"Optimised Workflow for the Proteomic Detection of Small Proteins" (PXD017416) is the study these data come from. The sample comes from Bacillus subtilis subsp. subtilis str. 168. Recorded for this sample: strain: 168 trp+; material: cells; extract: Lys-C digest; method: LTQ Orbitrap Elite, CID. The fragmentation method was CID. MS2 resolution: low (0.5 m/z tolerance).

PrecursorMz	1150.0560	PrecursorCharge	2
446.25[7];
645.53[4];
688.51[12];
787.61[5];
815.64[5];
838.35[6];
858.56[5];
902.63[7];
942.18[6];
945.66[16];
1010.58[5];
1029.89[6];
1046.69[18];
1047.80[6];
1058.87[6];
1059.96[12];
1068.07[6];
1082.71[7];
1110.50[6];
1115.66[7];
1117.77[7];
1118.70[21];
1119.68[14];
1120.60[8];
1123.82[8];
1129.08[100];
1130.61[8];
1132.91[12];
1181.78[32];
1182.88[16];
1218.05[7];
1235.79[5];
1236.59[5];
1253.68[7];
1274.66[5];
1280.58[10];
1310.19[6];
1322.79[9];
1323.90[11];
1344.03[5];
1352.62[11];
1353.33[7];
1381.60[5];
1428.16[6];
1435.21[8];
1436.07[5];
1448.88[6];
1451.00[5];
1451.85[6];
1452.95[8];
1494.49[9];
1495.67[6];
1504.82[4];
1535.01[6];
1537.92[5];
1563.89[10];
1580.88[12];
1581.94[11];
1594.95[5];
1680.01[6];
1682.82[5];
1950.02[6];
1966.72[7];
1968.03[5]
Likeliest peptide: MENGSTVEEYITSAVAK[Carbamyl]IGEK
Estimated probability: 85%
Lower-ranked matches: anything else (15%)
Formula: C97H159N25O37S; Matched intensity: 24%; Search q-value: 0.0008; Stretches of unproven order: M1-T6, Y10-I11, I18-K21
Assigned peaks: 446.25 is y4, 688.51 is y6, 787.61 is y7, 858.56 is y8, 945.66 is y9, 1046.69 is y10, 1047.80 is y10 M+1, 1236.59 is b11-NH3, 1253.68 is b11, 1322.79 is y12, 1451.85 is y13, 1563.89 is y14-NH3, 1580.88 is y14, 1581.94 is y14 M+1, 1680.01 is y15, 1682.82 is b16, 1950.02 is b18-NH3